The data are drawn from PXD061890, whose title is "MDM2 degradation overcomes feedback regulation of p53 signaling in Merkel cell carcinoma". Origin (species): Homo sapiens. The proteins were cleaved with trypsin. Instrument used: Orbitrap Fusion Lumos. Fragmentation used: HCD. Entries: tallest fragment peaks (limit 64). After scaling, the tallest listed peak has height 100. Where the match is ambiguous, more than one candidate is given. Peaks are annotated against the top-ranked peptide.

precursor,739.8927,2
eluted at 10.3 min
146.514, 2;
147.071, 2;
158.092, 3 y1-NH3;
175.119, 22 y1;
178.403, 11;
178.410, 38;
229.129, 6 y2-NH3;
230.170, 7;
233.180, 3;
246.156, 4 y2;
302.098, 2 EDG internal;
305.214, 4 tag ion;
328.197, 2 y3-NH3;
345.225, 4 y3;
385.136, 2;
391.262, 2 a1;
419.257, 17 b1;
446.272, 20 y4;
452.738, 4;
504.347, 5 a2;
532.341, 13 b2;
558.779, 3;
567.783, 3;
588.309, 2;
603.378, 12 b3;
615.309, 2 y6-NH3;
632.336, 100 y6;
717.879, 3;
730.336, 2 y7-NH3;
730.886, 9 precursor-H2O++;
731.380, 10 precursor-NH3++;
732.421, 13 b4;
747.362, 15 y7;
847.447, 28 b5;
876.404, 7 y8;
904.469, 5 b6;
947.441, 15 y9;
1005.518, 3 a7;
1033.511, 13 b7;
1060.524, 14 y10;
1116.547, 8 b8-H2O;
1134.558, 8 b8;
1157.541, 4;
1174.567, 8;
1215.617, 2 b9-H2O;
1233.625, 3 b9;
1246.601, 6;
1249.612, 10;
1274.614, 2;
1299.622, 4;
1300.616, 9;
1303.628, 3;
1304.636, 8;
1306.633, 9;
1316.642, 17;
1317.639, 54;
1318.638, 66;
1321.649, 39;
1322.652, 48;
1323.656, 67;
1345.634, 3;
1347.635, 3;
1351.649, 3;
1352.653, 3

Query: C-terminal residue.
Arginine [R].

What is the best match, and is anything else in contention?
[+304.2071]-NLAEDGETVAR (99%)

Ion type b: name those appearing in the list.
b1, b2, b3, b4, b5, b6, b7, b8 and b9.

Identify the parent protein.
RCC1 domain-containing protein 1 (RCCD1, A6NED2), residues 248 to 258.